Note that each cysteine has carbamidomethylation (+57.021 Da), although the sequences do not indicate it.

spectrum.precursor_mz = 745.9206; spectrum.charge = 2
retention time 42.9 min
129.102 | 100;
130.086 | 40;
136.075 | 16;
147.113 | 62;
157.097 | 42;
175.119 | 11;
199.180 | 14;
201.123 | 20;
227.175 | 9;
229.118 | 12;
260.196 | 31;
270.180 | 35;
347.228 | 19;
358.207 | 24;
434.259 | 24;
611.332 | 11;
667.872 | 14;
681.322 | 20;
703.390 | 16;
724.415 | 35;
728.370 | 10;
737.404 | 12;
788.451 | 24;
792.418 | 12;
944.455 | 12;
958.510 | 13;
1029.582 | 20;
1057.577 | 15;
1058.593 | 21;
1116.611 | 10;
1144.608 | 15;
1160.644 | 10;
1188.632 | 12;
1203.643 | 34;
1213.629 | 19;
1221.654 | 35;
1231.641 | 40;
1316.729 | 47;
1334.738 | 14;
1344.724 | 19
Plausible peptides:
  (+43.01)-LLYNRPGTVSSLK: confident, 99%
Chemical formula: C66H111N19O20
Intensity explained: 81%
From protein: Protein DEK (DEK, P35659)
Protein positions: 112-124
Identified fragments: y1+ (147.113) | y2+ (260.196) | y3+ (347.228) | y4+ (434.259) | y8+ (788.451) | y10+ (1058.593) | y11+ (1221.654) | y11++ (611.332) | y12+ (1334.738) | y12++ (667.872) | b1+ (157.097) | b2+ (270.180) | b5+ (703.390) | b8+ (958.510) | b9+ (1057.577) | b10+ (1144.608) | b11+ (1231.641) | b12+ (1344.724) | y1-NH3+ (130.086) | y11-H2O+ (1203.643) | y12-H2O+ (1316.729) | b11-H2O+ (1213.629) | a1+ (129.102) | a9+ (1029.582) | a10+ (1116.611) | parent-NH3++ (737.404) | internal TV (201.123) | imm. Y (136.075)

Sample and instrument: Derived from Homo sapiens. Conditions of this sample: clinical group: histologically normal; time: fetal; material: testis; extract: basic reversed-phase peptide fractionation; method: basic reversed-phase fractionation, LTQ Orbitrap Elite; fraction: 25. The sample was digested using trypsin. Fragmentation | HCD.